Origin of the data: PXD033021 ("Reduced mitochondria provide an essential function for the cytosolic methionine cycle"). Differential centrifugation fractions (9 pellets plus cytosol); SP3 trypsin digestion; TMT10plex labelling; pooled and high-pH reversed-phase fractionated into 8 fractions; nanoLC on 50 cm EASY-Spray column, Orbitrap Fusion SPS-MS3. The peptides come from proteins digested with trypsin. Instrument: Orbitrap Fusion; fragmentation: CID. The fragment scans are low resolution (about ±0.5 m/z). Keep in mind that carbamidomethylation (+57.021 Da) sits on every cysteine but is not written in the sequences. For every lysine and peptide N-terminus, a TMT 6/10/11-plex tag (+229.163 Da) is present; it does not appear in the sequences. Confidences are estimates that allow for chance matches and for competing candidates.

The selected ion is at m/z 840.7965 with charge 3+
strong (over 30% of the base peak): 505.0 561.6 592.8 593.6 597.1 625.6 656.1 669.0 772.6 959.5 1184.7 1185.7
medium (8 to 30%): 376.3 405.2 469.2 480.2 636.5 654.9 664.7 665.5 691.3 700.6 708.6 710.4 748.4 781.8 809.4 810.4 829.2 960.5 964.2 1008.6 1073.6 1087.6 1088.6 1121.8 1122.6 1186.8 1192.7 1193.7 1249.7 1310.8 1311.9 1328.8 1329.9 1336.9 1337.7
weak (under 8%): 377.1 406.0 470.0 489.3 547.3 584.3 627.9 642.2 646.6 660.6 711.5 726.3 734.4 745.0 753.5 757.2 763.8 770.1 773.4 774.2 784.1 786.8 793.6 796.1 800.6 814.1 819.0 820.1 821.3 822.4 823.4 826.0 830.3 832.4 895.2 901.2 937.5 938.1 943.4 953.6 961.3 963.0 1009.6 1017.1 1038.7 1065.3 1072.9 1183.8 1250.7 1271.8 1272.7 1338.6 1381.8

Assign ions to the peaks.
y1 +K 376.3; y2 +I 489.3; y6 959.5; y6++ 480.2; y7 +Q 1087.6; y8 +P 1184.7; y8++ 592.8; y9 +S 1271.8; y9++ 636.5; y10 +G 1328.8; y10++ 664.7; y11++ +A 700.6; b3 +FAV 547.3; b4 +Y 710.4; b5 +V 809.4; b5++ 405.2; b6 +Q 937.5; b7 +A 1008.6; b7++ 505.0; b8 +L 1121.8; b9 +A 1192.7; b9++ 597.1; b10 +G 1249.7; b10++ 625.6; b11 +S 1336.9; b11++ 669.0; b13++ +PQ 781.8; y11-H2O++ 691.3; b12-H2O++ 708.6; b13-H2O++ 772.6; b4 isotope 711.5; y6 isotope 960.5; b7 isotope 1009.6; y7 isotope 1088.6; b8 isotope 1122.6; y8 isotope 1185.7; b9 isotope 1193.7; b10 isotope 1250.7; b11 isotope 1337.7

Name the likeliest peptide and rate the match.
FAVYVQALAGSPQPEDEIK
Confidence: firm, 99%

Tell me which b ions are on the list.
b3, b4, b5, b6, b7, b8, b9, b10, b11 and b13.